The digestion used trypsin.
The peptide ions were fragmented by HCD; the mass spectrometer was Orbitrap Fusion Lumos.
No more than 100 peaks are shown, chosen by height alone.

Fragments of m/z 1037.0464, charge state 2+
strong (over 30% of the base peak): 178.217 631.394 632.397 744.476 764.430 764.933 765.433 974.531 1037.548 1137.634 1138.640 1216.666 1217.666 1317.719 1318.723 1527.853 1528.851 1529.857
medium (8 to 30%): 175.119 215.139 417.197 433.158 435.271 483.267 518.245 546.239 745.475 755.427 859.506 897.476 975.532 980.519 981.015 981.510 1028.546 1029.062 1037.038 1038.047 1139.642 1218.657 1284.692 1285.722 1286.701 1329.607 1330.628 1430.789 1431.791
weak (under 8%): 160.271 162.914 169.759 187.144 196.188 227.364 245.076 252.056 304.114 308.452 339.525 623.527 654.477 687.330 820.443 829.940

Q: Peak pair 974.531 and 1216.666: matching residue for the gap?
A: It works out to 242.135, which fits lysine (K) with a diglycine remnant of ubiquitin (residue mass 242.138).

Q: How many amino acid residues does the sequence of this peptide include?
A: 17 residues in total.

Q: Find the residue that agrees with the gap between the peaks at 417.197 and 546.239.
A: Delta = 129.042; match: glutamate (E) (residue mass 129.043).

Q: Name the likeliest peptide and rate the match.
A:
* ITSDEPLTK(+114.04)DDIPVFLR [high, 99%]

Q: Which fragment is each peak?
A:
y1 175.119
a2 187.144
b2 215.139
internal DE 245.076
internal TSD 304.114
b4 417.197
internal TSDE 433.158
y3 435.271
a5 518.245
b5 546.239
y5 631.394
y5 iso1 632.397
y6 744.476
y6 iso1 745.475
y12-H2O++ 755.427
y12++ 764.430
y12++ iso1 764.933
y12++ iso2 765.433
y13-NH3++ 820.443
y7 859.506
y8 974.531
y8 iso1 975.532
y9 1216.666
y9 iso1 1217.666
y10 1317.719
y10 iso1 1318.723
b11 1329.607
y11 1430.789
y11 iso1 1431.791
y12 1527.853
y12 iso1 1528.851
y12 iso2 1529.857